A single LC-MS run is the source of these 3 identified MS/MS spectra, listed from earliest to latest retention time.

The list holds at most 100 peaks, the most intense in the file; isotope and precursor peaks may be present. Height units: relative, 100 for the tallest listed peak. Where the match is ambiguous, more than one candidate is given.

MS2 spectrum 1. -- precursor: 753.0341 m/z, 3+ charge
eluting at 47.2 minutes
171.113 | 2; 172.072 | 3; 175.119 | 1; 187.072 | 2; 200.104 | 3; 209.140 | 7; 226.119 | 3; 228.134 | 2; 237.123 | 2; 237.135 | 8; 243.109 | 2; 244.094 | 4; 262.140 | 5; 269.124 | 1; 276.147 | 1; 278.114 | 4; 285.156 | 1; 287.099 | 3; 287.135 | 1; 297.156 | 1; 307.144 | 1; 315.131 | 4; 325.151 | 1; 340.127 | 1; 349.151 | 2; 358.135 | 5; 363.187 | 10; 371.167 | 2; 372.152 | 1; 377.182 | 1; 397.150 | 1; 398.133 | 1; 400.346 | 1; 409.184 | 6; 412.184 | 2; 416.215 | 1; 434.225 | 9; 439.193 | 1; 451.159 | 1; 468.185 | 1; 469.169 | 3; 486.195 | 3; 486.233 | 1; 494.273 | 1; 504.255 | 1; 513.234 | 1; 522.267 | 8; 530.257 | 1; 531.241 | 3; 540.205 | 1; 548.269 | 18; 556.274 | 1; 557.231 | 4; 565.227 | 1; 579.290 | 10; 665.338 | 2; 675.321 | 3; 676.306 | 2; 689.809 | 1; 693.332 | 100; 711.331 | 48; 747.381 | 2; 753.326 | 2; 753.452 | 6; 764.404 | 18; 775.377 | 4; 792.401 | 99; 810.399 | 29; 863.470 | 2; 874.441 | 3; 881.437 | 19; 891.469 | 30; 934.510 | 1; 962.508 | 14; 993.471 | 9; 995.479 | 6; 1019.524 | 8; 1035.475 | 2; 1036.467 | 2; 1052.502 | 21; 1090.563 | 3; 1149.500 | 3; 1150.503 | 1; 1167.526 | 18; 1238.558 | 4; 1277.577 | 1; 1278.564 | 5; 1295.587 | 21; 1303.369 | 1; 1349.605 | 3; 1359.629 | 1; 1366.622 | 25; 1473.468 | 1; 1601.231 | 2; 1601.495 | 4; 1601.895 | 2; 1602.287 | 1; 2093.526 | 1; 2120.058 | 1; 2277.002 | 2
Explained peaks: 171.11 -> int(LG); 172.07 -> int(GN); 187.07 -> int(AD); 200.10 -> int(AGA); 209.14 -> a2; 228.13 -> int(VAG); 237.14 -> b2; 243.11 -> int(GNA); 244.09 -> int(GAD); 262.14 -> y2; 269.12 -> int(NAT-H2O); 276.15 -> b3-H2O; 278.11 -> int(YN); 285.16 -> int(LGN); 287.10 -> int(DGN); 287.14 -> int(NAT); 315.13 -> int(AGAD); 349.15 -> int(YNA); 358.14 -> int(ADGN); 363.19 -> y3; 377.18 -> int(VYN); 409.18 -> b4; 416.22 -> y4-H2O; 434.23 -> y4; 494.27 -> a5; 504.26 -> b5-H2O; 522.27 -> b5; 530.26 -> y5-H2O; 531.24 -> y5-NH3; 548.27 -> y5; 579.29 -> b6; 665.34 -> a7; 675.32 -> b7-H2O; 676.31 -> b7-NH3; 693.33 -> b7; 711.33 -> y6; 764.40 -> a8; 775.38 -> b8-NH3; 792.40 -> b8; 810.40 -> y7; 863.47 -> a9; 874.44 -> b9-NH3; 881.44 -> y8; 891.47 -> b9; 934.51 -> a10; 962.51 -> b10; 995.48 -> y9; 1019.52 -> b11; 1035.48 -> y10-NH3; 1052.50 -> y10; 1090.56 -> b12; 1167.53 -> y11; 1238.56 -> y12; 1277.58 -> y13-H2O; 1278.56 -> y13-NH3; 1295.59 -> y13; 1349.61 -> y14-NH3; 1359.63 -> b15-NH3; 1366.62 -> y14
Top hit: HVGDLGNVVAGADGNAVYNATDK, 99%
PTMs: none
Error: +1.5 ppm

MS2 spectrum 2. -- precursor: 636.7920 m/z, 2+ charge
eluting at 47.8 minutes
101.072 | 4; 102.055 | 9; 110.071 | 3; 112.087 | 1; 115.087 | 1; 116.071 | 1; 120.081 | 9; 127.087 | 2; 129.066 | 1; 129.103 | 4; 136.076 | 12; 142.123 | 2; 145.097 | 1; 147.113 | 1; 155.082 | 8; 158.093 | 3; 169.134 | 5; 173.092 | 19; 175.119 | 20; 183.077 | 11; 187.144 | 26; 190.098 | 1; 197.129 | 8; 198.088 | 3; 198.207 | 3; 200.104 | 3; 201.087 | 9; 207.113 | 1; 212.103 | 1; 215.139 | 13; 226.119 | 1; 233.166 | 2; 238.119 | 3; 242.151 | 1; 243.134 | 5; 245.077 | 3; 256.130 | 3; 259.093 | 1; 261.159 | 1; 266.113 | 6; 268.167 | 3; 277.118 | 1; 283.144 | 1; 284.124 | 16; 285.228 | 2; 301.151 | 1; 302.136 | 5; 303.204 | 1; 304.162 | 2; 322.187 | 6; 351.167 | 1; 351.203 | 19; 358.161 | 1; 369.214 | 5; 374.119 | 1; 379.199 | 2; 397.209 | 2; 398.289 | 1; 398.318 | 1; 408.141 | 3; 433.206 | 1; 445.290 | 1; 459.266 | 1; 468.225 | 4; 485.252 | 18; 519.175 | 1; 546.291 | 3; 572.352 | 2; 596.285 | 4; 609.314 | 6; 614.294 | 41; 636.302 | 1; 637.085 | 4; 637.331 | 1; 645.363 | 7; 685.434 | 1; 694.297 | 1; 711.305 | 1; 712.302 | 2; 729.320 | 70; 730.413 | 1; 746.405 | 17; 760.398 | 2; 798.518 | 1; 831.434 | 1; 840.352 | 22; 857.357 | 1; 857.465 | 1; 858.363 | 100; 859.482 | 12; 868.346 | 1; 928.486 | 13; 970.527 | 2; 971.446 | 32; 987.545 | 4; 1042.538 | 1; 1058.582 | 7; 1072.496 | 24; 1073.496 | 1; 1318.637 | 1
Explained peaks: 102.06 -> a1; 112.09 -> imm. R-NH3; 120.08 -> imm. F; 136.08 -> imm. Y; 158.09 -> y1-NH3; 173.09 -> a2; 175.12 -> y1; 183.08 -> b2-H2O; 187.14 -> int(TL-CO); 197.13 -> int(TL-H2O); 201.09 -> b2; 215.14 -> int(TL); 243.13 -> int(LE); 245.08 -> int(ED); 284.12 -> b3-H2O; 302.14 -> b3; 322.19 -> y2; 358.16 -> int(LED); 374.12 -> int(EDE); 397.21 -> b4-H2O; 408.14 -> int(DEY); 468.23 -> y3-NH3; 485.25 -> y3; 596.29 -> y4-H2O; 614.29 -> y4; 711.31 -> y5-H2O; 729.32 -> y5; 840.35 -> y6-H2O; 858.36 -> y6; 971.45 -> y7; 1072.50 -> y8; 1073.50 -> y8 iso1
Top hit: EATLEDEYFR, 99%
PTMs: none
Error: +1.9 ppm
Probable second peptide in the scan: GSGGNTLIIGNLR (2+), giving 459.27 -> y4; 572.35 -> y5; 685.43 -> y6; 798.52 -> y7

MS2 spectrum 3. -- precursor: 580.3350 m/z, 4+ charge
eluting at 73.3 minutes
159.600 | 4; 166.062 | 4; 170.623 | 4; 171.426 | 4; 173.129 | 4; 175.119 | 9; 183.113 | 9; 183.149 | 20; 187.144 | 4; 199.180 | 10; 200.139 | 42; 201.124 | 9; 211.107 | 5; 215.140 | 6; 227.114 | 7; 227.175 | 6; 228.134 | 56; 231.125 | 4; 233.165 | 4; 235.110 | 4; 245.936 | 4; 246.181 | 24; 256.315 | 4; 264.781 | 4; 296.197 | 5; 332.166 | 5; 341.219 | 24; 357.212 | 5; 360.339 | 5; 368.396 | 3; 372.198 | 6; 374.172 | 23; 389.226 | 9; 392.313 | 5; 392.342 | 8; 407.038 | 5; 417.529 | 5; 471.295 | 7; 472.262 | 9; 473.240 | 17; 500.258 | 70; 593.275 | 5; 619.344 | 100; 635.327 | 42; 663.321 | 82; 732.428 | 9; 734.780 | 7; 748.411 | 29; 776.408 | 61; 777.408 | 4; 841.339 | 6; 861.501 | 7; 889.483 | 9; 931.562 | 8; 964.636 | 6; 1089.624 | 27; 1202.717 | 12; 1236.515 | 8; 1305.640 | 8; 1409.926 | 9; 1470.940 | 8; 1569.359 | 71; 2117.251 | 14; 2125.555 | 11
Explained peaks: 173.13 -> int(LS-CO); 183.11 -> int(LS-H2O); 199.18 -> int(II-CO); 200.14 -> int(AK); 201.12 -> int(LS); 227.11 -> b2-NH3; 227.18 -> int(II); 228.13 -> int(IN); 246.18 -> y2; 332.17 -> b5²⁺; 341.22 -> int(IIN); 357.21 -> y3-H2O; 372.20 -> b3; 374.17 -> int(PFE); 472.26 -> a4; 473.24 -> int(PFEV); 500.26 -> b4; 619.34 -> y5; 635.33 -> a5; 663.32 -> b5; 732.43 -> y6; 748.41 -> a6; 776.41 -> b6; 777.41 -> b6 iso1; 889.48 -> b7; 931.56 -> y8; 1089.62 -> y10; 1202.72 -> y11
Top hit: SRQQYIINILSAAKIPFEVK, 99%
PTMs: none
Error: -2.1 ppm

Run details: Organism of origin: Schistosoma mansoni. The sample: material: esophageal fragment; time: adult, 45 days after mouse infection. Digestion of the proteins employed trypsin.